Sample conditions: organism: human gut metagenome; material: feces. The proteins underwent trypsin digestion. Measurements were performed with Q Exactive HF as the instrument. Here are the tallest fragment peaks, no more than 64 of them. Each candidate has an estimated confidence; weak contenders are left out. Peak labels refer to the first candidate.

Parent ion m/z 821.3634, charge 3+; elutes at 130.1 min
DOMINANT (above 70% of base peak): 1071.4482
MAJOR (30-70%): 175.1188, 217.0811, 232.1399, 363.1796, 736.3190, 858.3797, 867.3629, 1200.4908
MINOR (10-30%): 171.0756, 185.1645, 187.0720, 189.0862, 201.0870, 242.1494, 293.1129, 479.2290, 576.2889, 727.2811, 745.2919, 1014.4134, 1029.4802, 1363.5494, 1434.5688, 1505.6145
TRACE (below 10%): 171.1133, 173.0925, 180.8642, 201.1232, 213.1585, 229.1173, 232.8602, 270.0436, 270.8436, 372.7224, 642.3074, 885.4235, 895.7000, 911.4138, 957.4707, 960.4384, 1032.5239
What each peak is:
171.1133 int(VA)
173.0925 int(AE-28)
175.1188 y1
185.1645 int(LV-28)
187.0720 int(DA)
189.0862 a2
201.0870 int(AE)
213.1585 int(LV)
217.0811 b2
232.1399 y2
242.1494 int(VAA)
293.1129 int(YE)
363.1796 y3
576.2889 y5
727.2811 b8-18
736.3190 y6
745.2919 b8
858.3797 b9
867.3629 y7
1014.4134 y8
1071.4482 y9
1200.4908 y10
1363.5494 y11
1434.5688 y12
1505.6145 y13
ID: TDADAEAALVAAYEGFMC[Carbamidomethyl]NVMGR 99%
Calculated mass: 2461.0712 Da
Backbone bonds with an ion: 15 of 22
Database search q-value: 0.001
Observed mass: 2461.068 Da
Residues the ladder does not order: T1-D2, A3-A8, N19-V20